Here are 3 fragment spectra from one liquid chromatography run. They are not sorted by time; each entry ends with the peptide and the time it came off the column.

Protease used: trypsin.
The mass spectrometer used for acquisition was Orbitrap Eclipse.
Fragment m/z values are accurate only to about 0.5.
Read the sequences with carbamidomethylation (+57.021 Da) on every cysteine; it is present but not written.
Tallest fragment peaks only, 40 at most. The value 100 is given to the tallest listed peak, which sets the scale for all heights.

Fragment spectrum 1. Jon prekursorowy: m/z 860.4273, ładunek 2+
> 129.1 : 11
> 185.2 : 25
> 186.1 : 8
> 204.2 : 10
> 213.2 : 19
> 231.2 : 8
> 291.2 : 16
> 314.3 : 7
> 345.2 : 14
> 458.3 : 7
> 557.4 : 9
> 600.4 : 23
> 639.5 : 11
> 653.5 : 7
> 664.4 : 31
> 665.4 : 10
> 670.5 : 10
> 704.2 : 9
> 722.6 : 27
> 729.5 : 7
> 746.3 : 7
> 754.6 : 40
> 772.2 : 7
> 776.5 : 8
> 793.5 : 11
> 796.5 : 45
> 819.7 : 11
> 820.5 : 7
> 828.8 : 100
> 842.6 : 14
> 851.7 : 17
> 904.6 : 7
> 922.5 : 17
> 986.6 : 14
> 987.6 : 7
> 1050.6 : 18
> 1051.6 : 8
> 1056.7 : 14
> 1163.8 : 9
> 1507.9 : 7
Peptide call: LVTENLKEEPM(+15.99)ESGK - very high, 99%
Fragment assignments: y1-H2O = 129.1 | a2 = 185.2 | y2 = 204.2 | b2 = 213.2 | y3 = 291.2 | b3 = 314.3 | b5 = 557.4 | y11²⁺ = 639.5 | b6-NH3 = 653.5 | y6 = 664.4 | y6 M+1 = 665.4 | b6 = 670.5 | y12²⁺ = 704.2 | y13²⁺ = 754.6 | y7 = 793.5 | precursor-H2O²⁺ = 851.7 | y8-H2O = 904.6 | y8 = 922.5 | y9 = 1050.6 | y9 M+1 = 1051.6 | b9 = 1056.7 | y10 = 1163.8 | y13 = 1507.9
Recorded at 23.9 min

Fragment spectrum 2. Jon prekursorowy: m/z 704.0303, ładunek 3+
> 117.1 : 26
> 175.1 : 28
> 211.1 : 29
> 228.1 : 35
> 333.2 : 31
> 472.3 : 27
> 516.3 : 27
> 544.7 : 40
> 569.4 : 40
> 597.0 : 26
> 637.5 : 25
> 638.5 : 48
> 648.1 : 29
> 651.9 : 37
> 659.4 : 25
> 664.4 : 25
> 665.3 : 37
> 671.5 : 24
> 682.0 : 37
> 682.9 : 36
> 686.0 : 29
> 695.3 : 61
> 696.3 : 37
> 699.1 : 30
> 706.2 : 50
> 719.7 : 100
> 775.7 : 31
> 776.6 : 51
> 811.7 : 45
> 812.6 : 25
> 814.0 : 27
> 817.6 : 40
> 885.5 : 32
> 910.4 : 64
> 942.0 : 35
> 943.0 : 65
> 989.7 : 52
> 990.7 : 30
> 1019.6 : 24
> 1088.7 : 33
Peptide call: VQNM(+15.99)ALYADVGGKQFPVTR - very high, 99%
Fragment assignments: y1 = 175.1 | b2-NH3 = 211.1 | b2 = 228.1 | y4 = 472.3 | y10²⁺ = 544.7 | y13²⁺ = 719.7 | y14²⁺ = 775.7 | y15²⁺ = 811.7 | y17²⁺ = 942.0 | y9 = 989.7 | y9 M+1 = 990.7 | y10 = 1088.7
Recorded at 55.5 min

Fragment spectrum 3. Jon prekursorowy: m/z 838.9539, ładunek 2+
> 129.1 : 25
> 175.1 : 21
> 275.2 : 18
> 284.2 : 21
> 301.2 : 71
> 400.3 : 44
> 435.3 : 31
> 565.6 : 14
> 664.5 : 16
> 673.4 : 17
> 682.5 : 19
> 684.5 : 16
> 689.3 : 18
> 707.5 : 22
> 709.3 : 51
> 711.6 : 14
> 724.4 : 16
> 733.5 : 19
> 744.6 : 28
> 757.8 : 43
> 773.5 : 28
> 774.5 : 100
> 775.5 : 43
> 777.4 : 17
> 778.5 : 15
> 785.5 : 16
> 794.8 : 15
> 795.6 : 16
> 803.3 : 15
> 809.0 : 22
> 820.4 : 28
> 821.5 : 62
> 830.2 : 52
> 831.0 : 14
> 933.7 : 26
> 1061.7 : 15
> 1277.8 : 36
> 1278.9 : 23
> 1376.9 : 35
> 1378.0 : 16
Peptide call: YHVSEKPYGIVEKK - very high, 99%
Fragment assignments: y1-H2O = 129.1 | y2 = 275.2 | b2-NH3 = 284.2 | b2 = 301.2 | b3 = 400.3 | y6 = 673.4 | y12²⁺ = 689.3 | b6 = 744.6 | y13²⁺ = 757.8 | precursor-H2O²⁺ = 830.2 | y8 = 933.7 | y9 = 1061.7 | y11 = 1277.8 | y11 M+1 = 1278.9 | y12 = 1376.9 | y12 M+1 = 1378.0
Recorded at 18.1 min